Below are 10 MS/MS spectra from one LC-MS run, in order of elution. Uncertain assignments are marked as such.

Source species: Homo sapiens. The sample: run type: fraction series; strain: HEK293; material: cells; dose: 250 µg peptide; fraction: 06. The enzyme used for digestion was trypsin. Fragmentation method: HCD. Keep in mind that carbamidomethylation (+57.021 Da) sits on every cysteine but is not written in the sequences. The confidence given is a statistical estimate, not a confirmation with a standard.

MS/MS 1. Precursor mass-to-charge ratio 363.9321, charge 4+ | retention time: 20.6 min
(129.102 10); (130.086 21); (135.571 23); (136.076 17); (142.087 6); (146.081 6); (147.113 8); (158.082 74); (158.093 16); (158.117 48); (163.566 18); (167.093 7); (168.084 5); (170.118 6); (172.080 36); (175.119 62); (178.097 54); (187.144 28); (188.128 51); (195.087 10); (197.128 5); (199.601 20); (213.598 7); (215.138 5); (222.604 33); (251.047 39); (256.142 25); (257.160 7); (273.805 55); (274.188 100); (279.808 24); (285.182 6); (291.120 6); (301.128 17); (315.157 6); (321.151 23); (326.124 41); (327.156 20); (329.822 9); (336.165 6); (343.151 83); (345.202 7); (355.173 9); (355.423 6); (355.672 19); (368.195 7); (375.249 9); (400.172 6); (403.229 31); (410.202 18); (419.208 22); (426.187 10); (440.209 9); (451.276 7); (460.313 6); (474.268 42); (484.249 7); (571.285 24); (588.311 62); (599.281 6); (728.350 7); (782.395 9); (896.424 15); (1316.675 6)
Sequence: [+42.0106]-YHTINGHNAEVR
Confidence: good, 90%
Modifications: acetylation on the N-terminus; Formula: C62H93N21O20; Protein: Heterogeneous nuclear ribonucleoproteins A2/B1 (HNRNPA2B1, P22626); Protein's organism: Homo sapiens
Peak labels: [(136.08, "imm. Y"), (158.09, "y1-NH3"), (175.12, "y1"), (257.16, "y2-NH3"), (274.19, "y2"), (327.16, "b8+++"), (336.17, "b5++"), (355.67, "b6-H2O++"), (403.23, "y3"), (440.21, "y8-NH3++"), (474.27, "y4"), (571.29, "y5-NH3"), (588.31, "y5"), (728.35, "b6"), (782.40, "y7"), (896.42, "y8")]

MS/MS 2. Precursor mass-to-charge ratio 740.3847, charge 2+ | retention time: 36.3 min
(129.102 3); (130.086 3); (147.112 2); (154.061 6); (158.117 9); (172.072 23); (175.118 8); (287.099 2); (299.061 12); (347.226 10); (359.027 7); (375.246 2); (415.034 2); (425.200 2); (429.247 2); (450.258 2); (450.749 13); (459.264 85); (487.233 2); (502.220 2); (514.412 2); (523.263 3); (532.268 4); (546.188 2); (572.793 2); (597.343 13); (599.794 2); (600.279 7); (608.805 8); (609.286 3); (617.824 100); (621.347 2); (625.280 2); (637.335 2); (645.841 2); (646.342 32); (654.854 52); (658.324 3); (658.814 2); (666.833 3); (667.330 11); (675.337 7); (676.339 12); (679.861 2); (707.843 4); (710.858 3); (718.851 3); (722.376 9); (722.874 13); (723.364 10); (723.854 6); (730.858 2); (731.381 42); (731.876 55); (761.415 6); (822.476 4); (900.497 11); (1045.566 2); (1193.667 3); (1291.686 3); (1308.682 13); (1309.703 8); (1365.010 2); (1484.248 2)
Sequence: [+42.0106]-EDSQRPGAHLTVK
Confidence: fair, 80%
Peak labels: [(129.10, "y1-H2O"), (130.09, "y1-NH3"), (147.11, "y1"), (347.23, "y3"), (502.22, "b9-NH3++"), (597.34, "y11++"), (609.29, "b11-NH3++"), (645.84, "y12-H2O++"), (646.34, "y12-NH3++"), (654.85, "y12++"), (658.32, "b12-H2O++"), (658.81, "b12-NH3++"), (667.33, "b12++"), (731.38, "precursor-H2O++"), (731.88, "precursor-NH3++"), (822.48, "y8"), (1193.67, "y11"), (1291.69, "y12-NH3"), (1308.68, "y12")]

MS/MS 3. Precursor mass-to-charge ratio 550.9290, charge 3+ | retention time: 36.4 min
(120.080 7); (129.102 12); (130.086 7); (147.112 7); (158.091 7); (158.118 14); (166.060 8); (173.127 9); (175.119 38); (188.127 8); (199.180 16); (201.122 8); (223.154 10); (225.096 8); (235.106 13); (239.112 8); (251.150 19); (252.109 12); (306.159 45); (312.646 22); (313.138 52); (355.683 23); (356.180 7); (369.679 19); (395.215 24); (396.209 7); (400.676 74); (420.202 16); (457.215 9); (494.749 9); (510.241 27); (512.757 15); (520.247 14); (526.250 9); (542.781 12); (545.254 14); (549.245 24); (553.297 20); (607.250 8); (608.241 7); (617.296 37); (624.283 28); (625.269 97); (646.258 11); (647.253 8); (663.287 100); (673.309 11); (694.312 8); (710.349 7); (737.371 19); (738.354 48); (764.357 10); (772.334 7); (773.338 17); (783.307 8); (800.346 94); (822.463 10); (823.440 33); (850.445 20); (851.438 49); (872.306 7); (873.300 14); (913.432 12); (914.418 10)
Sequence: RTHN[+0.9840]DIIHNENMR
Confidence: firm, 99%
Modifications: deamidation on N4; Formula: C66H107N25O23S; Protein: Ezrin (EZR, P15311); Protein's organism: Homo sapiens
Peak labels: [(158.09, "y1-NH3"), (175.12, "y1"), (223.15, "IH-CO internal"), (239.11, "TH internal"), (251.15, "IH internal"), (252.11, "HN internal"), (306.16, "y2"), (313.14, "b5++"), (369.68, "b6++"), (395.22, "b3"), (400.68, "y6++"), (420.20, "y3"), (457.22, "y7++"), (494.75, "b8++"), (510.24, "b4"), (545.25, "precursor-NH3+++"), (549.25, "y4"), (608.24, "b5-NH3"), (625.27, "b5"), (646.26, "y5-NH3"), (663.29, "y5"), (673.31, "b11++"), (738.35, "b6"), (800.35, "y6"), (823.44, "a7"), (851.44, "b7"), (913.43, "y7")]

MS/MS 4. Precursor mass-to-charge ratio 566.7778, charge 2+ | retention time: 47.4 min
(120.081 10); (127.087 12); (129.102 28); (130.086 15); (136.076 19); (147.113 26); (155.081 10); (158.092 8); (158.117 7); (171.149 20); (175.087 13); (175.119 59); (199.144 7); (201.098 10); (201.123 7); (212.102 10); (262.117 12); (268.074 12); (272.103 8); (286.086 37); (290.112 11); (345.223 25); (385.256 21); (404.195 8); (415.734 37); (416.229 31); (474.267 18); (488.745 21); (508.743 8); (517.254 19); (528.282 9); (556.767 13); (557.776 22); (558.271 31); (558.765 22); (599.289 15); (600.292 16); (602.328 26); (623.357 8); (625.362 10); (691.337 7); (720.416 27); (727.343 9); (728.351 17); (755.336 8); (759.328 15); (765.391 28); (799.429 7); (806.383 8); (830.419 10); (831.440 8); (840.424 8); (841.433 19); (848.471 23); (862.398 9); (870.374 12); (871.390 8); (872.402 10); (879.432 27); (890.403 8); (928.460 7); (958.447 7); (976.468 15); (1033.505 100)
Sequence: [+42.0106]-GGPNYQEGLR
Confidence: good, 90%
Modifications: acetylation on the N-terminus; Formula: C48H73N15O17; Protein: ATP-citrate synthase (ACLY, P53396); Protein's organism: Homo sapiens
Peak labels: [(136.08, "imm. Y"), (158.09, "y1-NH3"), (175.12, "y1"), (345.22, "y3"), (474.27, "y4"), (488.75, "y8++"), (508.74, "y9-NH3++"), (517.25, "y9++"), (557.78, "precursor-H2O++"), (602.33, "y5"), (765.39, "y6"), (862.40, "y7-NH3"), (879.43, "y7"), (1033.51, "y9")]

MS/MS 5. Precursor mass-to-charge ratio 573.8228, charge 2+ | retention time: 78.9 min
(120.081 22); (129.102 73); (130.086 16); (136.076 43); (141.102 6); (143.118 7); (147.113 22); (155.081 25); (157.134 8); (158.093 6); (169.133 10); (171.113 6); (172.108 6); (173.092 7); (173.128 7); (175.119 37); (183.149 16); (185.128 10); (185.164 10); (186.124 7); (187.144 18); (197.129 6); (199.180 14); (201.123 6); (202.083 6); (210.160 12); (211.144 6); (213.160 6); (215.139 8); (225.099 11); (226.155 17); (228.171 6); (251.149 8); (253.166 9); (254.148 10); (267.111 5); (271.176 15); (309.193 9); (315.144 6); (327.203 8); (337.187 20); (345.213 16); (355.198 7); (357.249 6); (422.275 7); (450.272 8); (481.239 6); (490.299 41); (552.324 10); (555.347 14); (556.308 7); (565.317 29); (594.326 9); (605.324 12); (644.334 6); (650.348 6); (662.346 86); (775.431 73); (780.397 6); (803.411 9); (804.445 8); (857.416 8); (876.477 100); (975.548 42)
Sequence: [+43.0058]-KVTLGDTLTR
Confidence: firm, 99%
Modifications: carbamylation on the N-terminus; Formula: C48H87N15O17; Protein: Apoptotic chromatin condensation inducer in the nucleus (ACIN1, Q9UKV3); Protein's organism: Homo sapiens
Peak labels: [(143.12, "LG-CO internal"), (158.09, "y1-NH3"), (171.11, "LG internal"), (172.11, "b1"), (173.13, "VT-CO internal"), (175.12, "y1"), (187.14, "TL-CO internal"), (197.13, "TL-H2O internal"), (201.12, "VT internal"), (215.14, "TL internal"), (253.17, "b2-H2O"), (254.15, "b2-NH3"), (271.18, "b2"), (355.20, "b3-NH3"), (490.30, "y4"), (565.32, "precursor-NH3++"), (605.32, "y5"), (644.33, "y6-H2O"), (662.35, "y6"), (775.43, "y7"), (876.48, "y8"), (975.55, "y9")]

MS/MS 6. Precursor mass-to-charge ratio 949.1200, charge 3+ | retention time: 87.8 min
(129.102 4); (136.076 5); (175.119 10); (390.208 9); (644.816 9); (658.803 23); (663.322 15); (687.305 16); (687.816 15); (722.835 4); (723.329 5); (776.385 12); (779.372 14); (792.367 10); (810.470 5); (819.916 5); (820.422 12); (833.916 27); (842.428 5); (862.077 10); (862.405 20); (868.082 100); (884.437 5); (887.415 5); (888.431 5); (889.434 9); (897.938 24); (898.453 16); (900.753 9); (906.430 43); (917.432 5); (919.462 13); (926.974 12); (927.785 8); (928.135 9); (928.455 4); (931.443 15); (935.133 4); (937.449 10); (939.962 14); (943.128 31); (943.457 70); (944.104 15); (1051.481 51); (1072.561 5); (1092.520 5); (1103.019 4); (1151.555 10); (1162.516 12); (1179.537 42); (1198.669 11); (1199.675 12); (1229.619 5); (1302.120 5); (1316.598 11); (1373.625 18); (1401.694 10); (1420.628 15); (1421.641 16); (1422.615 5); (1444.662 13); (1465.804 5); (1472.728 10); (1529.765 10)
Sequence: KNN[+0.9840]RQPYAVSELAGHQTSAESWGTGR
Confidence: tentative, 45%
Could also be: KNNRQ[+0.9840]PYAVSELAGHQTSAESWGTGR (speculative, 30%); KN[+0.9840]NRQPYAVSELAGHQTSAESWGTGR (speculative, 15%)
Protein: Large ribosomal subunit protein uL4 (RPL4, P36578); Protein's organism: Homo sapiens
Peak labels, taking the likeliest candidate: [(136.08, "imm. Y"), (175.12, "y1"), (390.21, "y4"), (644.82, "b11++"), (658.80, "y12++"), (663.32, "y6"), (687.31, "y13++"), (722.84, "y14++"), (779.37, "y15++"), (792.37, "y7"), (833.92, "b15++"), (884.44, "b7-H2O"), (887.42, "y17++"), (889.43, "b16-NH3++"), (897.94, "b16++"), (906.43, "y25+++"), (939.96, "b17-NH3++"), (943.13, "precursor-H2O+++"), (943.46, "precursor-NH3+++"), (1051.48, "y10"), (1072.56, "b9"), (1162.52, "y11-NH3"), (1179.54, "y11"), (1302.12, "y24++"), (1316.60, "y12"), (1373.63, "y13"), (1401.69, "b12"), (1444.66, "y14"), (1472.73, "b13"), (1529.77, "b14")]

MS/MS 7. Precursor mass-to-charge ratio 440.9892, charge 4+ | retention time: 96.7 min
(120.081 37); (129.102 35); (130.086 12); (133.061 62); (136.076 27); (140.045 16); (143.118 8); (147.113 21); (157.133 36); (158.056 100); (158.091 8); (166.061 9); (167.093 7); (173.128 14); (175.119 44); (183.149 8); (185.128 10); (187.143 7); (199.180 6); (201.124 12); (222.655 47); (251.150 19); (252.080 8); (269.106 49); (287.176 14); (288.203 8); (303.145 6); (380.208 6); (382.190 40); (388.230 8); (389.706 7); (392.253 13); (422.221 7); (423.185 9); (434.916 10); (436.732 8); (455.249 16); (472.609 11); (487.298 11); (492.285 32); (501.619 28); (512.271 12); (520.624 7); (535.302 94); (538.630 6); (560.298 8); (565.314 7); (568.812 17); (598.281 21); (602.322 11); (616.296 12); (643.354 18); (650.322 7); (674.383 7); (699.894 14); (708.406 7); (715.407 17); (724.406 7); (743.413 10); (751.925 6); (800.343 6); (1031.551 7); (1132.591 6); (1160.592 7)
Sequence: [+42.0106]-DTSLYRPALEELRR
Confidence: good, 90%
Modifications: acetylation on the N-terminus; Formula: C76H125N23O25; Protein: 26S proteasome non-ATPase regulatory subunit 2 (PSMD2, Q13200); Protein's organism: Homo sapiens
Peak labels: [(136.08, "imm. Y"), (158.09, "y1-NH3"), (175.12, "y1"), (222.66, "y3++"), (287.18, "y4++"), (434.92, "y10+++"), (436.73, "precursor-NH3++++"), (472.61, "y11+++"), (492.29, "y8++"), (501.62, "y12+++"), (535.30, "y13+++"), (643.35, "y10-NH3++"), (699.89, "y11-NH3++"), (708.41, "y11++"), (743.41, "y12-NH3++"), (751.93, "y12++")]

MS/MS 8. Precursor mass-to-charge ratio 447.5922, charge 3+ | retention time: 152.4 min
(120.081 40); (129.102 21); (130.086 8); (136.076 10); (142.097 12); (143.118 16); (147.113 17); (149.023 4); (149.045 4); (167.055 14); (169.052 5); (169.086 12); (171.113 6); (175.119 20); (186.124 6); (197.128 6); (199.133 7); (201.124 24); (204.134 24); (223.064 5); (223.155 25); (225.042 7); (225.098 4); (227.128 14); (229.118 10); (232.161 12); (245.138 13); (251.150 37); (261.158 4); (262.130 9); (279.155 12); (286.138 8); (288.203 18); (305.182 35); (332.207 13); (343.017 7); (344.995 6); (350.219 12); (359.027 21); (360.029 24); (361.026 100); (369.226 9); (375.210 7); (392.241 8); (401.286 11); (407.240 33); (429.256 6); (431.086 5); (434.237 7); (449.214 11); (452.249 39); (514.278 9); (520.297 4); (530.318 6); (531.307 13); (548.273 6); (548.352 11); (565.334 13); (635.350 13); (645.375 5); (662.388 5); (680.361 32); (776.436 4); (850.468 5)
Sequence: [+42.0106]-VHLVGIDIFTGK
Confidence: good, 90%
Modifications: acetylation on the N-terminus; Formula: C63H101N15O17
Peak labels: [(120.08, "imm. F"), (129.10, "y1-H2O"), (130.09, "y1-NH3"), (147.11, "y1"), (186.12, "y2-H2O"), (204.13, "y2"), (251.15, "a2"), (286.14, "GID internal"), (305.18, "y3"), (350.22, "HLV internal"), (407.24, "HLVG internal"), (434.24, "y4-H2O"), (452.25, "y4"), (565.33, "y5"), (680.36, "y6"), (776.44, "b7"), (850.47, "y8")]

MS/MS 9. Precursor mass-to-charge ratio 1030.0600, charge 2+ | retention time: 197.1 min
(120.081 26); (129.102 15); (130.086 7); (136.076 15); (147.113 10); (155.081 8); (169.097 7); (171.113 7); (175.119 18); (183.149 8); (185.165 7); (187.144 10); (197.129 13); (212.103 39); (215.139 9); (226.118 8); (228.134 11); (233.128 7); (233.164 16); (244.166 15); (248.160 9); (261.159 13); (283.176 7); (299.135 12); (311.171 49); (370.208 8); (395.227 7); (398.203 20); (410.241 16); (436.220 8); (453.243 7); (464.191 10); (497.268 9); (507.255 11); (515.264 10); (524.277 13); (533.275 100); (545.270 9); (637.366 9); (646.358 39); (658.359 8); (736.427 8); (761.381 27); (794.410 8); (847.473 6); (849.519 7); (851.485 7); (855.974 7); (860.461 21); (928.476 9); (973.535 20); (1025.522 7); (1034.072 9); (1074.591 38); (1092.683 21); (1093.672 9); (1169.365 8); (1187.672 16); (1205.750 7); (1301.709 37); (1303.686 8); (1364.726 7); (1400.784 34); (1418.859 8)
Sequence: IFSPNVVNLTLVDLPGMTK isolated at M+1
Confidence: good, 85%
Could also be: IFSPN[+0.9840]VVNLTLVDLPGMTK (speculative, 5%)
Modifications: none; Formula: C94H156N22O27S; Protein: Dynamin-1-like protein (DNM1L, O00429); Protein's organism: Homo sapiens
Peak labels, taking the likeliest candidate: [(120.08, "imm. F"), (129.10, "y1-H2O"), (130.09, "y1-NH3"), (147.11, "y1"), (155.08, "PG internal"), (187.14, "LT-CO internal"), (197.13, "LT-H2O internal"), (212.10, "PN internal"), (215.14, "LT internal"), (228.13, "NL internal"), (233.16, "a2"), (248.16, "y2"), (261.16, "b2"), (299.14, "SPN internal"), (311.17, "PNV internal"), (398.20, "SPNV internal"), (410.24, "PNVV internal"), (436.22, "y4"), (515.26, "y5-H2O"), (533.28, "y5"), (637.37, "PNVVNL internal"), (646.36, "y6"), (658.36, "b6"), (761.38, "y7"), (847.47, "y16-NH3++"), (855.97, "y16++"), (860.46, "y8"), (973.54, "y9"), (1074.59, "y10"), (1187.67, "y11"), (1301.71, "y12"), (1400.78, "y13")]

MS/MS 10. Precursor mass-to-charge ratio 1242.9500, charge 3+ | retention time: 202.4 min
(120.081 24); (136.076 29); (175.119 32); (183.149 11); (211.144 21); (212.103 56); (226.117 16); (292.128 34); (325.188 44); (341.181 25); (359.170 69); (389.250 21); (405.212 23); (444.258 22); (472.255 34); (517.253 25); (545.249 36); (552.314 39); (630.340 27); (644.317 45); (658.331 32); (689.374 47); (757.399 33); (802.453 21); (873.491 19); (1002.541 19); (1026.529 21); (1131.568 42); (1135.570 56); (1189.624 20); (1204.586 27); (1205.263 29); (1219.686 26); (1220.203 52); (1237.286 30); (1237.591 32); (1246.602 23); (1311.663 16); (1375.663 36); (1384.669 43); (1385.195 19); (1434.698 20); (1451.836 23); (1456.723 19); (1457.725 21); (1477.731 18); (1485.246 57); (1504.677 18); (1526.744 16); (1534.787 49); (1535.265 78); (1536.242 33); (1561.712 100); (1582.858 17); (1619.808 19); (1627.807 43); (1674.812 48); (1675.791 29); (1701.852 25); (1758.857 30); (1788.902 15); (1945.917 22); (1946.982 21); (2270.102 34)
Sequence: IPNFWVTTFVNHPQVSALLGEEDEEALHYLTR isolated at M+1
Confidence: fair, 65%
Could also be: IPNFWVTTFVN[+0.9840]HPQVSALLGEEDEEALHYLTR (speculative, 25%)
Protein: Protein SET (SET, Q01105); Protein's organism: Homo sapiens
Peak labels, taking the likeliest candidate: [(120.08, "imm. F"), (136.08, "imm. Y"), (175.12, "y1"), (183.15, "a2"), (211.14, "b2"), (212.10, "PN internal"), (226.12, "PQ internal"), (325.19, "b3"), (359.17, "PNF internal"), (389.25, "y3"), (444.26, "a4"), (472.26, "b4"), (545.25, "PNFW internal"), (552.31, "y4"), (630.34, "a5"), (644.32, "PNFWV internal"), (658.33, "b5"), (689.37, "y5"), (757.40, "b6"), (802.45, "y6"), (873.49, "y7"), (1002.54, "y8"), (1026.53, "b18++"), (1131.57, "y9"), (1135.57, "y20++"), (1246.60, "y10"), (1375.66, "y11"), (1434.70, "y25++"), (1456.72, "b12"), (1457.73, "b12 iso1"), (1485.25, "y26++"), (1504.68, "y12"), (1534.79, "y27++"), (1561.71, "y13"), (1627.81, "y28++"), (1674.81, "y14"), (1945.92, "y17"), (2270.10, "y20")]